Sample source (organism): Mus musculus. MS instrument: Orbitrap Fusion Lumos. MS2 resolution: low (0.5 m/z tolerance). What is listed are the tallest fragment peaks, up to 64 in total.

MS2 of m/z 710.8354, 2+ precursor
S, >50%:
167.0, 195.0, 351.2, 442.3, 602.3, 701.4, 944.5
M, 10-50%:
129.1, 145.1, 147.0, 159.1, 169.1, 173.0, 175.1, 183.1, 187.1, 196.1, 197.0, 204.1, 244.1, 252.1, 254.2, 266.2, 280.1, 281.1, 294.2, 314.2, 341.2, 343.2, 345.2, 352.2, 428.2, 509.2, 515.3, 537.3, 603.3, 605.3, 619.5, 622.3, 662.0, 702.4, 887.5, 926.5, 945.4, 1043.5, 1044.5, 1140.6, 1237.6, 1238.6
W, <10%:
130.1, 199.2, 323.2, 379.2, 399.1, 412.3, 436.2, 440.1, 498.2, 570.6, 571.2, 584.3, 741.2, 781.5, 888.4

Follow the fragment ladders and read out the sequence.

Precursor m/z = 710.8354, charge = 2+, neutral mass = 1419.656 Da.

y series, read from the C-terminus, starting from water plus a proton (19.018):
y1 147.0: +128.0 = K/Q
y2 204.1: +57.1 = G
y3 341.2: +137.1 = H
y4 428.2: +87.0 = S
y5 515.3: +87.1 = S
y6 602.3: +87.0 = S
y7 701.4: +99.1 = V
y8 887.5: +186.1 = W
y9 944.5: +57.0 = G
y10 1043.5: +99.0 = V
y11 1140.6: +97.1 = P
Interval from the last y ion to the full peptide (MH+): 280.1 = a gap, not read here

That gives [gap 280.1]PVGWVSSSHG(K/Q); these steps do not settle the rest.

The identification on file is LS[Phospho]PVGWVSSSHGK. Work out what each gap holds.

280.1 Da is LS[Phospho], whose residues add up to 280.082.
Calculated mass 1419.655 Da; observed 1419.656 Da.

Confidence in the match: 99%
Identified fragments: y1 147.0 | y2 204.1 | y3 341.2 | y4 428.2 | y5 515.3 | y6 602.3 | y7 701.4 | y7(2+) 351.2 | y8 887.5 | y9 944.5 | y10 1043.5 | y11 1140.6 | b2 281.1 | y1-18 129.1 | y2-17 187.1 | y3-18 323.2 | y6-18 584.3 | y9-18 926.5 | y12-98(2+) 605.3 | b2-98 183.1 | b3-98 280.1 | b4-98 379.2 | b6-98 622.3 | precursor-98(2+) 662.0 | W immonium 159.1 | y6 M+1 603.3 | y7 M+1 702.4 | y9 M+1 945.4 | y10 M+1 1044.5